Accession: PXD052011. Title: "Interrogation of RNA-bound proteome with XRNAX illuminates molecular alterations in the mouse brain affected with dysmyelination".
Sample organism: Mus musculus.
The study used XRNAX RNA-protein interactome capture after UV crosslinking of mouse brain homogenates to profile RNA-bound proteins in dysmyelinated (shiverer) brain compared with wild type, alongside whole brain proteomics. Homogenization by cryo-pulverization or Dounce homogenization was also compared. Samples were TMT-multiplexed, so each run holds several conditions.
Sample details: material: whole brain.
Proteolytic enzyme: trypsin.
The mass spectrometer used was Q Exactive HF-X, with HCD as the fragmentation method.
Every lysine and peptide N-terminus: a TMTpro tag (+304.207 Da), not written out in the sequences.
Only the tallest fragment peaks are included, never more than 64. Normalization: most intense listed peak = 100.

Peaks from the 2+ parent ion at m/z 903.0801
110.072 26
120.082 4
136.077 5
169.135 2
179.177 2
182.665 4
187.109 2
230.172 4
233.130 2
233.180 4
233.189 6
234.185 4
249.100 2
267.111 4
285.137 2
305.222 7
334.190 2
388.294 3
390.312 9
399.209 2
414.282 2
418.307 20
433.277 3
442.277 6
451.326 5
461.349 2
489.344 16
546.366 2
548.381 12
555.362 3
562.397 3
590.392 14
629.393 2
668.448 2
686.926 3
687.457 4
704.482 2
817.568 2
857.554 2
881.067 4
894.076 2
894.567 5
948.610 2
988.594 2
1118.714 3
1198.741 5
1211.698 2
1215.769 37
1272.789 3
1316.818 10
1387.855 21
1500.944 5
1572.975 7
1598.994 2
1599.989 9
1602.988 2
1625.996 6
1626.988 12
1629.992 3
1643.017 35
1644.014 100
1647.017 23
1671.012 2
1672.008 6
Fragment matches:
1215.769 → y8
1387.855 → y10
418.307 → b1
489.344 → b2
590.392 → b3
548.381 → y2
1316.818 → y9
390.312 → a1
1198.741 → y8-NH3
894.567 → prec-NH3++
451.326 → y1
687.457 → y3-NH3
1118.714 → y7
562.397 → a3
988.594 → b7
948.610 → y5
704.482 → y3
629.393 → b9++
894.076 → prec-H2O++
857.554 → b6
461.349 → a2
817.568 → y4
399.209 → int(PGLM)
Peptide matches:
1. LATPGLMIRPK (0.99)
PTMs: only the fixed ones; Calculated monoisotopic mass: 1804.1254 Da; Cleavages seen: 9 of 10; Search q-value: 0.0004; Protein: Sodium/potassium-transporting ATPase subunit beta-2 (Atp1b2, P14231); Species: Mus musculus; Order not shown by the fragments: G5-L6